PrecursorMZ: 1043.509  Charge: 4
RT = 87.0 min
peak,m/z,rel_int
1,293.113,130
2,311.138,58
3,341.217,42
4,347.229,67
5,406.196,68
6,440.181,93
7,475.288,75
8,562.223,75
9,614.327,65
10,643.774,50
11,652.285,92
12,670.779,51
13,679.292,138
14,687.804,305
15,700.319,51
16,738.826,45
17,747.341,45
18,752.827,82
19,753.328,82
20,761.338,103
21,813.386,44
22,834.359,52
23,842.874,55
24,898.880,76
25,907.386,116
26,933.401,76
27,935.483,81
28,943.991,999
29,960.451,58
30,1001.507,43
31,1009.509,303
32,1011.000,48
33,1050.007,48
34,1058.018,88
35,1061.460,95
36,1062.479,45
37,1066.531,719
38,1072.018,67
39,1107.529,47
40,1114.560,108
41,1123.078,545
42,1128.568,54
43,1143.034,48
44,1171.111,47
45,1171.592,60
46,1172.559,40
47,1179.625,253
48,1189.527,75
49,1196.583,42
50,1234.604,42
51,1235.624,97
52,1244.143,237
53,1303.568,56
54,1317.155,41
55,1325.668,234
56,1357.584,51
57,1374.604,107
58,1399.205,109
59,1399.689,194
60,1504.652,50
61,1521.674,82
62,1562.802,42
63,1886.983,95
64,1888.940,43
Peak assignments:
943.991,y16++
1066.531,y18++
1123.078,y19++
687.804,b12++
1009.509,y17++
1179.625,y20++
1244.143,y21++
1325.668,y22++
679.292,b12-NH3++
293.113,YE internal
907.386,b15++
1399.205,y23++
1114.560,y19-NH3++
1374.604,b12
761.338,b13++
1235.624,y21-NH3++
1886.983,y16
1061.460,b9
440.181,FYE internal
652.285,b11++
1058.018,y18-NH3++
1521.674,b13
753.328,b13-NH3++ M+1
752.827,b13-NH3++
935.483,y16-NH3++
898.880,b15-NH3++
933.401,b8
1189.527,b10
475.288,y4
562.223,b5
406.196,YEI internal
347.229,y3
311.138,FY internal
1303.568,b11
842.874,b14++
834.359,b14-NH3++
1357.584,b12-NH3
1504.652,b13-NH3
643.774,b11-NH3++
1143.034,b19++
1171.111,y20-NH3++
1562.802,y13
341.217,ILN internal
1317.155,y22-NH3++
Match: ADNNFNKEQQNAFYEILNMPNLNEEQRNGFIQSLK
ID confidence: 90%
Elemental formula: C181H276N52O60S | Calculated mass: 4169.9865 Da | Source protein: Immunoglobulin G-binding protein A (spa, P38507) | Protein's organism: Staphylococcus aureus | Neutral mass: 4170.007 Da

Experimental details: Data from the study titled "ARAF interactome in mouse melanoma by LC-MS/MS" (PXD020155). The sample was obtained from Mus musculus. Recorded for this sample: strain: NRAS-mutated mouse melanoma cells; material: cultured melanoma cells; medium: HAM F-12 with 10% fetal bovine serum; extract: anti-ARAF immunoprecipitation, on-bead tryptic digest. Digestion: trypsin. Instrument and fragmentation method: Q Exactive HF-X, HCD.